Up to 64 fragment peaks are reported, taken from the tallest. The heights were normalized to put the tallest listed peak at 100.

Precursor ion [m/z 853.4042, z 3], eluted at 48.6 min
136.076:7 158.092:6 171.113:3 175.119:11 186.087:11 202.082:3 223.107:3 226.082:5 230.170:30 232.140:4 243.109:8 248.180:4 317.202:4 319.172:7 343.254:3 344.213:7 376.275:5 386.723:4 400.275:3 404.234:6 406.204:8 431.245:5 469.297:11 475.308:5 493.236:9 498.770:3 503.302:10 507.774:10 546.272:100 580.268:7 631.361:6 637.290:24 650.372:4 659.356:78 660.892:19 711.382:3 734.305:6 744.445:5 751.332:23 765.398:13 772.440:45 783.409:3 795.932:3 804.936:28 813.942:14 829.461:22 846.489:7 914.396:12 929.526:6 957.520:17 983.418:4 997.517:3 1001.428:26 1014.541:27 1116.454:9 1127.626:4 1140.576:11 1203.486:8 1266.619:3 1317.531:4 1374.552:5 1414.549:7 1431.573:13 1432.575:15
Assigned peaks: 175.119 (y1 +R) | 232.140 (y2 +G) | 319.172 (y3 +S) | 406.204 (y4 +S) | 493.236 (y5 +S) | 580.268 (y6 +S) | 637.290 (y7 +G) | 751.332 (y8 +N) | 914.396 (y9 +Y) | 1001.428 (y10 +S) | 1116.454 (y11 +D) | 1203.486 (y12 +S) | 1317.531 (y13 +N) | 1374.552 (y14 +G) | 1431.573 (y15 +G) | 344.213 (b1 +[TMT6plex]-N) | 431.245 (b2 +S) | 546.272 (b3 +D) | 659.356 (b4 +I) | 772.440 (b5 +L) | 829.461 (b6 +G) | 957.520 (b7 +Q) | 1014.541 (b8 +G) | 1127.626 (b9 +L) | 158.092 (y1-NH3) | 734.305 (y8-NH3) | 983.418 (y10-H2O) | 1414.549 (y15-NH3) | 997.517 (b8-NH3) | 631.361 (a4) | 744.445 (a5) | 929.526 (a7) | 171.113 (int. LG) | 186.087 (int. GQ) | 202.082 (int. NS) | 243.109 (int. GQG) | 136.076 (Y immonium) | 230.170 (intact tag) | 1432.575 (y15 isotope)
Best candidate: [TMT6plex]-NSDILGQGLGGNSDSYNGSSSSGR (very strong, 99%)
Molecular formula: C99[13C]4H165N32[15N]O43; Calculated mass: 2557.1844 Da; Precursor mass error: +2.5 ppm; Intensity explained: 76%; Cleavages seen: 23 of 23; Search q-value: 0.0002; Precursor neutral mass: 2557.191 Da; Residues whose order the peaks leave open: none

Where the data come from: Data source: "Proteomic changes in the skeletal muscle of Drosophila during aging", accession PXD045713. Taxonomy: Drosophila melanogaster. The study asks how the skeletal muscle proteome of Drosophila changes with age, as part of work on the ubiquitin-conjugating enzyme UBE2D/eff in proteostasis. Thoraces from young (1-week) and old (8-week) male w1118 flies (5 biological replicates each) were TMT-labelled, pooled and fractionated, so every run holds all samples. The sample: run type: fraction series; strain: w1118; material: thorax (skeletal muscle), male; mixed conditions: age 1 week and 8 weeks; fraction: 13. The proteins had been digested by trypsin. The spectra come from Orbitrap Fusion, and fragmentation was by HCD.